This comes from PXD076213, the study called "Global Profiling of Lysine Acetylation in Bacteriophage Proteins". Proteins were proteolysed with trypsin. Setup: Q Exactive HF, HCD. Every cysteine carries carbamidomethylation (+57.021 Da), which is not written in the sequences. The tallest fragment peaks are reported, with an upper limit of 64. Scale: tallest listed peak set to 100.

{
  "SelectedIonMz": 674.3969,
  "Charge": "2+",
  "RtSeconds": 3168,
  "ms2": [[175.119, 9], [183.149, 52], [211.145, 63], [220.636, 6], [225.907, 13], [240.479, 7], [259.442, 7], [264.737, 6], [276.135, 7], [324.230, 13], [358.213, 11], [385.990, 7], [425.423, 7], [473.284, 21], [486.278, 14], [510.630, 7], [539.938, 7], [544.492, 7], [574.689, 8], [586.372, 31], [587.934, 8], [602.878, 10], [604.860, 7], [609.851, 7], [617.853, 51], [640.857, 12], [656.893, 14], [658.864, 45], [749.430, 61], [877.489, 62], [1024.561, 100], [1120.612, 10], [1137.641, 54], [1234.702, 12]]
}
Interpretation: LPLFQYIANLR
Posterior probability: 99%
Molecular formula: C65H102N16O15; Monoisotopic mass: 1346.7711 Da; Mass error: +6.1 ppm; Explained intensity: 74%; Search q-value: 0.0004
Peak identities:
m/z 175.119: y1
m/z 183.149: a2
m/z 211.145: b2
m/z 276.135: int(FQ)
m/z 324.230: b3
m/z 358.213: int(PLF)
m/z 473.284: y4
m/z 586.372: y5
m/z 617.853: y10^2+
m/z 749.430: y6
m/z 877.489: y7
m/z 1024.561: y8
m/z 1120.612: y9-NH3
m/z 1137.641: y9
m/z 1234.702: y10